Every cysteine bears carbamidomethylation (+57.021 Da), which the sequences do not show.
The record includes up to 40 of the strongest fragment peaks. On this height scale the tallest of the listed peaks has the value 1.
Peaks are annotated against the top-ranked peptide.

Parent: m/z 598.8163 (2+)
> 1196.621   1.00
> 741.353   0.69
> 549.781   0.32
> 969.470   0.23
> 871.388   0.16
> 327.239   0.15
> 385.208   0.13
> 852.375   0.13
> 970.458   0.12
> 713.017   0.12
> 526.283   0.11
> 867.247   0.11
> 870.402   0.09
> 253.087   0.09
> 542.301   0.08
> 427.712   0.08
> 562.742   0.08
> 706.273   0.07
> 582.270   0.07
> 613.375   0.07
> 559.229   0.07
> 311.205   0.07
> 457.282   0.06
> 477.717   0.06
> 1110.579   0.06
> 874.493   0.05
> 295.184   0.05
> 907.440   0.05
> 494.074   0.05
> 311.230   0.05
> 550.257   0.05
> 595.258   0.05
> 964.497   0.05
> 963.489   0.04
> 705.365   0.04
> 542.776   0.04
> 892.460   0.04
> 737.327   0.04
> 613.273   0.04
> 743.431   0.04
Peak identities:
* 741.353 = y7
* 870.402 = y8
* 969.470 = y9
* 327.239 = b3
* 892.460 = b8
* 963.489 = b9
* 852.375 = y8-H2O
* 964.497 = b9 isotope
Matches:
* VKVEPSHDASK, probability 0.99
Calculated mass: 1195.6197 Da; Mass error: -1.4 ppm; Matched intensity: 29%; Backbone bonds with an ion: 5 of 10; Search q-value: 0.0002

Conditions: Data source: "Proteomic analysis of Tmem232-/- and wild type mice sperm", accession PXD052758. The sample material stems from Mus musculus. Conditions of this sample: material: sperm from caudal epididymis; time: 8 weeks old; multiplexed genotypes: Tmem232 knockout and wild type. The proteins were cleaved with trypsin. Recorded on timsTOF Pro. Fragment peaks have been charge-reduced to 1+ wherever their charge could be determined.